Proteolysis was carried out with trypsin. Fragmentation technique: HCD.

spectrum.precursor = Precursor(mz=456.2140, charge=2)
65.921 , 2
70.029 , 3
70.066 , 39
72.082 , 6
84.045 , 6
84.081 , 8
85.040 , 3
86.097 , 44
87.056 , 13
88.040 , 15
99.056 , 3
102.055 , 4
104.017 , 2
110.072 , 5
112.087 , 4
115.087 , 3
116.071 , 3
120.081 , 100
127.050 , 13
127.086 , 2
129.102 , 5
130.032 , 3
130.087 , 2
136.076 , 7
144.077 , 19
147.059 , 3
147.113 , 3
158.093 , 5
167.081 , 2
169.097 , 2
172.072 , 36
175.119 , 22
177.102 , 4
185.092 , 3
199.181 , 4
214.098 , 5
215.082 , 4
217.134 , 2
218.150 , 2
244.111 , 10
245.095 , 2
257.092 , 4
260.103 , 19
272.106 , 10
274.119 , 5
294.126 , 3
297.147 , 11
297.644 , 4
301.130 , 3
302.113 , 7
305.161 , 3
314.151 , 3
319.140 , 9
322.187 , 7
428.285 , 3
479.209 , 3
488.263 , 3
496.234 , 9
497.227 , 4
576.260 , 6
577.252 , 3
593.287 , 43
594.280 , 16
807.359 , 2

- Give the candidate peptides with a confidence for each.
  {"NGFPC(pam)FR": "good, 90%"}

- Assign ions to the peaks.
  {"175.119": "y1", "322.187": "y2", "496.234": "y3", "593.287": "y4", "297.147": "y4²⁺", "172.072": "b2", "319.140": "b3", "158.093": "y1-NH3", "305.161": "y2-NH3", "479.209": "y3-NH3", "576.260": "y4-NH3", "301.130": "b3-H2O", "302.113": "b3-NH3", "87.056": "a1", "144.077": "a2", "244.111": "int(PC(pam)-CO)", "272.106": "int(PC(pam))", "70.066": "immonium P", "112.087": "immonium R-NH3", "120.081": "immonium F"}

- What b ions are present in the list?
  b2 and b3.

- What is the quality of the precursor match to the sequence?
  From the calculated m/z, 456.2133, an error of +1.6 ppm follows.

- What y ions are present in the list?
  y1, y2, y3 and y4.

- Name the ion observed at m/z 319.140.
  The signal at m/z 319.140 corresponds to b3, namely the first 3 residues (NGF), charge 1+.